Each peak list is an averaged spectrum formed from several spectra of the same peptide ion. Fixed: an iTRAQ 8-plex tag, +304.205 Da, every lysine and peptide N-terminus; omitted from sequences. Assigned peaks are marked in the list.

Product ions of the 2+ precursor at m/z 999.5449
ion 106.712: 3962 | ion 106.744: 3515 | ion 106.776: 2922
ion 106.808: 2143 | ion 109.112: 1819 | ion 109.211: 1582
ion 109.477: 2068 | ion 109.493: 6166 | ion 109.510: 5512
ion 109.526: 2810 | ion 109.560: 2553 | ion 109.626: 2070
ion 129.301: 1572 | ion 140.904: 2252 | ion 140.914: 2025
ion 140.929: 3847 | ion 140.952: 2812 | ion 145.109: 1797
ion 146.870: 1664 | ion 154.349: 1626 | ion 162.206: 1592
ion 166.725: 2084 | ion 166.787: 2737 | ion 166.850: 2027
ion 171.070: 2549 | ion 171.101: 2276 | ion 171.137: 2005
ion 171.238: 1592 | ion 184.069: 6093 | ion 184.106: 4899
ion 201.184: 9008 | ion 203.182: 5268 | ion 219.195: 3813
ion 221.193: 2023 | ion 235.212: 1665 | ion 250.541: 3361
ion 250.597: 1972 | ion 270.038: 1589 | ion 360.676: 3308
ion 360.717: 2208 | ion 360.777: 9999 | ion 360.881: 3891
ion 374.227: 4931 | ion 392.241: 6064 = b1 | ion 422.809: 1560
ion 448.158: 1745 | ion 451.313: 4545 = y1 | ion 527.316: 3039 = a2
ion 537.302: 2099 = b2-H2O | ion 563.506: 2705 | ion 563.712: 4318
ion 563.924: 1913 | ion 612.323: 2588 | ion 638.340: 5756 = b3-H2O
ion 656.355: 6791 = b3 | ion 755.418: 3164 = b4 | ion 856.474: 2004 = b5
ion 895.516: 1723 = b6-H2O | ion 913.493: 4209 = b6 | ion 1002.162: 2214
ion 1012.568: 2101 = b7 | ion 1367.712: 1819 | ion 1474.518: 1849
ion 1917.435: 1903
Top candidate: SYTVTGVEMFQK, 99%
PTMs: only the fixed ones | Chemical formula: C76[13C]14H144N20[15N]2O26S | Protein match: Elongation factor Tu, chloroplastic (TUFA, P17745) | Organism: Arabidopsis thaliana | Order not shown by the fragments: Y2-T3, E8-Q11

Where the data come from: In terms of species, the sample is from Arabidopsis thaliana. Fragmented by HCD.